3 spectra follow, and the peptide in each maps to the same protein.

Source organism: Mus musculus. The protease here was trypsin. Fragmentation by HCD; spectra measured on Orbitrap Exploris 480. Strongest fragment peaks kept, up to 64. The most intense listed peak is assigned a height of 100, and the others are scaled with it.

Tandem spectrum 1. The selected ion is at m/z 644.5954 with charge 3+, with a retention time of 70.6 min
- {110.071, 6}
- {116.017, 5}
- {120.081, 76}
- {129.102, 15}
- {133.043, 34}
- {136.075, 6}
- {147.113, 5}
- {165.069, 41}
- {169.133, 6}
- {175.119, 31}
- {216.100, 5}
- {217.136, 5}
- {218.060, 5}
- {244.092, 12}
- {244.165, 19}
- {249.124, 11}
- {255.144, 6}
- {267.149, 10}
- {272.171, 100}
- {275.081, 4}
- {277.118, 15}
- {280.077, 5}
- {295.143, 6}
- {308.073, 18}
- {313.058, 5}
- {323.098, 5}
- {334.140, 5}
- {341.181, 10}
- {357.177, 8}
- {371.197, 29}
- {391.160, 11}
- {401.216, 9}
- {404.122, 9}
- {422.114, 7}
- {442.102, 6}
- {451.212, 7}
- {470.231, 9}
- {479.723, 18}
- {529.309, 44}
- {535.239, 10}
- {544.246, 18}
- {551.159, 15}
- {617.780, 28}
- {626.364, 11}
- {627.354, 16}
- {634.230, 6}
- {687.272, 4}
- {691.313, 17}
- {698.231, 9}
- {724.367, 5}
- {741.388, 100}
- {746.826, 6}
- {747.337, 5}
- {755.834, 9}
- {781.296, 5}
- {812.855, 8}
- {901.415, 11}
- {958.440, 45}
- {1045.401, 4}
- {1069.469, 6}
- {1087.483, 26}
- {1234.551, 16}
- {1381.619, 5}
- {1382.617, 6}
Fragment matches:
mz,ion
175.119,y1 +R
272.171,y2 +P
401.216,y3 +E
529.309,y4 +K
741.388,y6 +PD
371.197,y6(2+)
901.415,y7 +C[+57.0215]
451.212,y7(2+)
958.440,y8 +G
479.723,y8(2+)
1087.483,y9 +E
544.246,y9(2+)
1234.551,y10 +F
617.780,y10(2+)
1381.619,y11 +F
691.313,y11(2+)
755.834,y12(2+) +E
812.855,y13(2+) +N
308.073,b2 +M[+15.9949]C[+57.0215]
422.114,b3 +N
551.159,b4 +E
698.231,b5 +F
255.144,y2-NH3
724.367,y6-NH3
1069.469,y9-H2O
535.239,y9-H2O(2+)
746.826,y12-H2O(2+)
634.230,b5-CH4SO
781.296,b6-CH4SO
280.077,a2
218.060,GC[+57.0215] internal
244.092,NE internal
249.124,EF-CO internal
267.149,FF-CO internal
275.081,C[+57.0215]N internal
277.118,EF internal
295.143,FF internal
334.140,FEG internal
341.181,PDK internal
391.160,NEF internal
404.122,C[+57.0215]NE internal
120.081,imm F
133.043,imm C(cam)
1382.617,y11 isotope
Best match: M[+15.9949]C[+57.0215]NEFFEGC[+57.0215]PDKEPR
How sure: 99%

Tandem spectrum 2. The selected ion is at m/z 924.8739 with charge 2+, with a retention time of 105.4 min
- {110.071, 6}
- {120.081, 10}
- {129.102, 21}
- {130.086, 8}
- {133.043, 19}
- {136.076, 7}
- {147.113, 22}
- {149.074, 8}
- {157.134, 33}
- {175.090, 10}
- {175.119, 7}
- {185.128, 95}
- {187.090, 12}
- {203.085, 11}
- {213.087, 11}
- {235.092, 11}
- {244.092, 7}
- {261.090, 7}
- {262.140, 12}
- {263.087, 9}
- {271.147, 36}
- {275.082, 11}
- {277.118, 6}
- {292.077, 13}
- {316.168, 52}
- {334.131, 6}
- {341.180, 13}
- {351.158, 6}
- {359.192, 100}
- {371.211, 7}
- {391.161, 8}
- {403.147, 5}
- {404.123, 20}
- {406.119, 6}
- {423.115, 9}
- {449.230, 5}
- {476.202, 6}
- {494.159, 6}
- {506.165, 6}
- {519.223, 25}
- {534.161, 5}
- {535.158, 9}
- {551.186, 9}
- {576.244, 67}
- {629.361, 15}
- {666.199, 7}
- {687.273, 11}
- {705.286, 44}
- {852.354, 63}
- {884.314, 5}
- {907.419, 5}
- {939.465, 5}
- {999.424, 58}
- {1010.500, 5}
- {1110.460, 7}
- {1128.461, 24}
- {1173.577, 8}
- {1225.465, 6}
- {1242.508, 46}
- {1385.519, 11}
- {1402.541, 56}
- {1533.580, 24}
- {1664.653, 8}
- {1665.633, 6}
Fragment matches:
mz,ion
147.113,y1 +K
262.140,y2 +D
359.192,y3 +P
519.223,y4 +C[+57.0215]
576.244,y5 +G
705.286,y6 +E
852.354,y7 +F
999.424,y8 +F
1128.461,y9 +E
1242.508,y10 +N
1402.541,y11 +C[+57.0215]
1533.580,y12 +M
185.128,b2 +IA
316.168,b3 +M
129.102,y1-H2O
130.086,y1-NH3
341.180,y3-H2O
687.273,y6-H2O
1110.460,y9-H2O
1385.519,y11-NH3
157.134,a2
175.090,AM-CO internal
203.085,AM internal
213.087,PD internal
235.092,MM-CO internal
244.092,NE internal
263.087,MM internal
275.082,C[+57.0215]N internal
277.118,EF internal
292.077,MC[+57.0215] internal
391.161,NEF internal
404.123,C[+57.0215]NE internal
406.119,MC[+57.0215]N internal
423.115,MMC[+57.0215] internal
494.159,AMMC[+57.0215] internal
120.081,imm F
133.043,imm C(cam)
Best match: IAMMC[+57.0215]NEFFEGC[+57.0215]PDK
How sure: 99%

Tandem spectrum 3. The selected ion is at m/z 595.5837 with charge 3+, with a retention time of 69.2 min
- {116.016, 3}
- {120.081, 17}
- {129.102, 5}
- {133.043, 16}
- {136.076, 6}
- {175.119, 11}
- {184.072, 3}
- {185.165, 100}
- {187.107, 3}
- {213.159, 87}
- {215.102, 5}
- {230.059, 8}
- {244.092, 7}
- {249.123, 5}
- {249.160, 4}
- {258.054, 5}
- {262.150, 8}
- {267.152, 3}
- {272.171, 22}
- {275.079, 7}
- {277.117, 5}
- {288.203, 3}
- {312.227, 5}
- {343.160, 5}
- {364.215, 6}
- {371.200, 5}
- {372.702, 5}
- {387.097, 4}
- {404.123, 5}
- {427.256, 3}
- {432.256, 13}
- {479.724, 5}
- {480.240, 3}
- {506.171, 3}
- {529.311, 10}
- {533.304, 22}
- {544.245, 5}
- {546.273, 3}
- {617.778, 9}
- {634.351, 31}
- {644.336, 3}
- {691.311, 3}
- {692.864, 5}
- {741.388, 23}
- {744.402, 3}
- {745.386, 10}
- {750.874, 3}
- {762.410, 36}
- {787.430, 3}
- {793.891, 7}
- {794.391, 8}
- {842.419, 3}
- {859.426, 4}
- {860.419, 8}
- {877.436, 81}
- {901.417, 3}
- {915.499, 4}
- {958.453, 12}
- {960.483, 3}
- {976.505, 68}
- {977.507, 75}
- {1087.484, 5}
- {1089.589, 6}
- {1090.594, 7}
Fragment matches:
mz,ion
175.119,y1 +R
272.171,y2 +P
529.311,y4 +KE
644.336,y5 +D
741.388,y6 +P
371.200,y6(2+)
901.417,y7 +C[+57.0215]
479.724,y8(2+) +G
1087.484,y9 +E
544.245,y9(2+)
617.778,y10(2+) +F
691.311,y11(2+) +F
275.079,b2 +C[+57.0215]N
404.123,b3 +E
258.054,b2-NH3
387.097,b3-NH3
133.043,a1
120.081,imm F
Best match: C[+57.0215]NEFFEGC[+57.0215]PDKEPR
How sure: 99%

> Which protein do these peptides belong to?
Protein S100-A4 (S100a4, P07091).

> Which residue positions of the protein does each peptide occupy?
IAMMCNEFFEGCPDK (82-96), MCNEFFEGCPDKEPR (85-99), CNEFFEGCPDKEPR (86-99).

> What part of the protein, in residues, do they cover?
Of 101 residues, they cover 18 (18%).